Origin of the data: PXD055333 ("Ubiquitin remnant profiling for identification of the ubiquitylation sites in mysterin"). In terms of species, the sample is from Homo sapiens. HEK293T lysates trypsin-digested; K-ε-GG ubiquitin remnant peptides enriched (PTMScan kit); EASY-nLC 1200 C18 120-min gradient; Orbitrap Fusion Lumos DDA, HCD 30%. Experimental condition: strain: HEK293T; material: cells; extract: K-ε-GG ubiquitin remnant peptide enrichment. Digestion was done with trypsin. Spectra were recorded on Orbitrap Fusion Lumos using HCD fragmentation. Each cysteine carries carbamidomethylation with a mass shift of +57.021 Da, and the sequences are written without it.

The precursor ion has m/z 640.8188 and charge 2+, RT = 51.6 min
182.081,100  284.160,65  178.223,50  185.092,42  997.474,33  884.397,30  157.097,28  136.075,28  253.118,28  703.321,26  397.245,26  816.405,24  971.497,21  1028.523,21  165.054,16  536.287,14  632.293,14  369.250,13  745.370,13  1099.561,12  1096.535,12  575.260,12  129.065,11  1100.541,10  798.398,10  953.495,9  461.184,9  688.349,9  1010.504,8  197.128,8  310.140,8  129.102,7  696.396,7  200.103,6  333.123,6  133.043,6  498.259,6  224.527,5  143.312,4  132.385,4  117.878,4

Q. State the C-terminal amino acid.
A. Tyrosine, symbol Y.

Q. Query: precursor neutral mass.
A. The calculation (m/z − 1.00728) × 2 returns 1279.623 Da.

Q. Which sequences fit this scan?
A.
  SPVLK(gg)CTAGAY	99%

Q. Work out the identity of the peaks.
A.
182.08 → y1+
284.16 → b3+
185.09 → b2+
997.47 → y8+
884.40 → y7+
157.10 → a2+
136.08 → imm Y
253.12 → y2+
397.25 → b4+
971.50 → b8+
1028.52 → b9+
369.25 → a4+
1099.56 → b10+
1096.54 → y9+
575.26 → internal K(gg)CTA
129.07 → internal AG
953.50 → b8-H2O+
1010.50 → b9-H2O+
197.13 → internal PV
310.14 → y3+
200.10 → internal AGA
333.12 → internal CTA
133.04 → imm C(cam)

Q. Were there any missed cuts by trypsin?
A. The peptide contains none.